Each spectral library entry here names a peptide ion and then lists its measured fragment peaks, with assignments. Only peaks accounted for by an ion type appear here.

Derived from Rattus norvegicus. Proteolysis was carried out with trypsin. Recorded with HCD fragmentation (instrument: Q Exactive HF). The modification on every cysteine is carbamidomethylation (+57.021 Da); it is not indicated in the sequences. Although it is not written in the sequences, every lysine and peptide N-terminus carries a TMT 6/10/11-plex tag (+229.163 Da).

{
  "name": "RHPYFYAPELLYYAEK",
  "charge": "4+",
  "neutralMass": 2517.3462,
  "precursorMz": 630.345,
  "peak_list": [[136.076,100,"immonium Y"],[230.171,9,"tag ion"],[327.134,8,"YY internal"],[376.278,29,"y1"],[505.321,40,"y2"],[576.357,48,"y3"],[582.814,9,"b7^2"],[695.859,46,"b9^2"],[739.420,32,"y4"],[752.401,45,"b10^2"],[808.944,22,"b11^2"],[902.479,9,"y5"]]
}
Match probability: 99%